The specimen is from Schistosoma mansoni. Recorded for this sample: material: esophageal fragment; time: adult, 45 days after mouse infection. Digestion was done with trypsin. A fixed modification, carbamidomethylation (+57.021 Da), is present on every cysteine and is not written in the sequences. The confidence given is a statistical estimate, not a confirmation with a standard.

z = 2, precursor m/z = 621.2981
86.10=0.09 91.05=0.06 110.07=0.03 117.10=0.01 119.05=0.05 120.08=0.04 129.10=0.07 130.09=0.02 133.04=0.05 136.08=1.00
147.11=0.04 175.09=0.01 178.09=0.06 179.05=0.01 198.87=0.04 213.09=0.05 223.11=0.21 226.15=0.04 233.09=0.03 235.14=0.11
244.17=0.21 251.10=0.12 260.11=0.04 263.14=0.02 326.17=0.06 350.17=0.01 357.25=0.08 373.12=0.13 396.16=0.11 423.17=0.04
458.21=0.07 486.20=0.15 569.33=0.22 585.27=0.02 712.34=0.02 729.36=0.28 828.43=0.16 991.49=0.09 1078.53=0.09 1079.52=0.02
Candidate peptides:
1. YSYVCPDLPK: 0.99
Modified residues: only the fixed ones | Chemical formula: C57H84N12O17S | Explained intensity: 89% | Bonds covered: 8 of 9 | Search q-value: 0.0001 | From protein: Prolyl oligopeptidase (S09 family) (A0A3Q0KVF2)
What each peak is:
- immonium Y, 136.08
- y6, 729.36
- y5, 569.33
- y2, 244.17
- a2, 223.11
- y7, 828.43
- CPDL internal, 486.20
- CPD internal, 373.12
- b2, 251.10
- YV-28 internal, 235.14
- b3-18, 396.16
- y8, 991.49
- y9, 1078.53
- immonium L/I, 86.10
- y3, 357.25
- y1-18, 129.10
- PDL internal, 326.17
- immonium C(cam), 133.04
- PD internal, 213.09
- VC internal, 260.11
- y1, 147.11
- y2-18, 226.15
- YVC internal, 423.17
- b2-18, 233.09
- YV internal, 263.14
- y1-17, 130.09
- y6-17, 712.34
- SYV internal, 350.17